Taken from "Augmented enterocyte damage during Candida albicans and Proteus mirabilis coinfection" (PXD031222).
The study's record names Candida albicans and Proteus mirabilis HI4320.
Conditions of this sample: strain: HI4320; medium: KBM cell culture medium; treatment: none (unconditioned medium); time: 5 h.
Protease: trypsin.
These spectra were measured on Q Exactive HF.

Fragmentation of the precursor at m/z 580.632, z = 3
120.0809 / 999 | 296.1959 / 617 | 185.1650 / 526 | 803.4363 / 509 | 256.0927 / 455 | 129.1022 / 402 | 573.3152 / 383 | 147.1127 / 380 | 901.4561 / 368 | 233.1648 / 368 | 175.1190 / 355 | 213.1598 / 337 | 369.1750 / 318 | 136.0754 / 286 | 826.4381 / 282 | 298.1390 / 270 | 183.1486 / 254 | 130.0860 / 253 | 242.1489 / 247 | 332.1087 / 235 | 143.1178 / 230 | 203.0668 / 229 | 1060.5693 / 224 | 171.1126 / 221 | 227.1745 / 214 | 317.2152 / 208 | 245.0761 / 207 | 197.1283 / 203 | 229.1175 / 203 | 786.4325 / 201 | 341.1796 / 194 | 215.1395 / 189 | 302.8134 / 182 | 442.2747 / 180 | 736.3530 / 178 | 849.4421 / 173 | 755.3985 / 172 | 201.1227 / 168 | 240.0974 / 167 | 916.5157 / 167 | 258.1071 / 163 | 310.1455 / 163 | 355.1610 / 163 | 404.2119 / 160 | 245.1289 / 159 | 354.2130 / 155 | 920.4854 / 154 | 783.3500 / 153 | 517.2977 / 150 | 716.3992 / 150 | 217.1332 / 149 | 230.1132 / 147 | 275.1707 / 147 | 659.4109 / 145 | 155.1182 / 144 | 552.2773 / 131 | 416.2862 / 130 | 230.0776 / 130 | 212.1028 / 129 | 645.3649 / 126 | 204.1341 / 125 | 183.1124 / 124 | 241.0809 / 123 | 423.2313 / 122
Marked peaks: y1 = 147.1127, y2 = 204.1341, y3 = 275.1707, y4 = 404.2119, y5 = 517.2977, y7 = 755.3985, y8 = 826.4381, b2 = 258.1071, y1-H2O = 129.1022, y1-NH3 = 130.0860, b2-H2O = 240.0974, b2-NH3 = 241.0809, b7-H2O = 783.3500, a2 = 230.1132
Sequence: QELVSDEIATHIEAGK
Match confidence: secure
Other possibilities: none found
PTMs: none
Chemical formula: C74H122N20O28
Monoisotopic mass: 1738.8737 Da
Intensity explained: 19%
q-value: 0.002
Organism: Proteus mirabilis
Observed mass: 1738.874 Da
Order not fixed by the main ion series: Q1-E2, L3-I8, T10-H11